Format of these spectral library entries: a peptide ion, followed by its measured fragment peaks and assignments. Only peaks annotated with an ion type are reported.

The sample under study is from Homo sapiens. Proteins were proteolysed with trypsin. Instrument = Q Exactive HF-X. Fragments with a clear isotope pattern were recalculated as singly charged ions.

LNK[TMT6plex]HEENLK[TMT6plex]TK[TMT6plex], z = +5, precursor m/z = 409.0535
102.055 3 imm E
110.072 25 imm H
230.171 100 intact tag
267.110 3 int HE
376.277 23 y1
472.310 4 int NK[TMT6plex]
477.325 35 y2
585.393 6 b3
609.368 3 int NK[TMT6plex]H
694.458 15 a4
722.453 7 b4
738.411 4 int NK[TMT6plex]HE
816.573 6 y3-H2O
823.501 6 a5
834.583 25 y3
851.496 14 b5
980.539 14 b6
1066.586 6 a7
1077.555 5 b7-NH3
1094.582 31 b7
Reliability: confident, 99%

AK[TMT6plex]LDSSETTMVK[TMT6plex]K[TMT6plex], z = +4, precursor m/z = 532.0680
102.055 8 imm E
157.061 6 int SS-H2O
175.072 5 int SS
201.124 5 int LD-CO
217.082 4 int SE
229.119 13 int LD
230.171 100 intact tag
376.276 53 y1
429.303 74 b2
482.326 16 y4²⁺
542.387 12 b3
586.379 5 int K[TMT6plex]LD
657.415 26 b4
733.535 24 y2
832.603 38 y3
1064.690 48 y5
1165.739 57 y6
1276.773 11 y7-H2O
1294.783 20 y7
1381.814 12 y8
1468.847 12 y9
Reliability: confident, 99%

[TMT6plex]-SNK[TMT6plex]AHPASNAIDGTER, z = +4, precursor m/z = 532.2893
110.071 45 imm H
112.087 5 imm R-NH3
141.103 14 int PA-CO
158.093 8 y1-NH3
169.098 10 int PA
175.119 28 y1
230.171 53 intact tag
317.204 8 b1
462.232 40 y4
577.259 18 y5
760.510 11 a3
788.505 27 b3
831.547 34 a4
859.542 67 b4
962.459 5 y9
968.607 72 a5
996.601 100 b5
1093.655 5 b6
Reliability: confident, 99%

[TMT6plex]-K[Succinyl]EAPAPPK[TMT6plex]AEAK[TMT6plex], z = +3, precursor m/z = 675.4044
230.171 59 intact tag
376.277 15 y1
447.314 14 y2
458.282 13 b1
551.360 10 y6²⁺
558.346 5 y3-H2O
559.328 5 a2
576.357 7 y3
587.325 31 b2
630.368 8 a3
647.395 12 y4
658.362 40 b3
755.416 9 b4
798.458 15 a5
826.453 29 b5
1004.653 7 y5
1101.707 13 y6
1198.760 100 y7
1269.797 5 y8
1366.849 19 y9
1437.888 6 y10
Reliability: probable, 90%

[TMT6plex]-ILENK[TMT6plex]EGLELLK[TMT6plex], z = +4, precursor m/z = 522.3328
102.055 18 imm E
215.140 6 int LE-CO
230.171 46 intact tag
243.135 5 int LE
245.184 3 y2²⁺
315.260 7 a1
343.255 20 b1
376.277 100 y1
456.340 15 b2
489.361 63 y2
585.383 13 b3
602.446 21 y3
713.479 5 y4-H2O
731.489 8 y4
1028.690 11 a5
1038.673 6 b5-H2O
1056.685 37 b5
1157.733 12 a6
1185.728 30 b6
1214.752 8 a7
1225.725 3 b7-NH3
1242.749 96 b7
1327.839 37 a8
1355.834 30 b8
1456.882 21 a9
1484.877 46 b9
Reliability: confident, 99%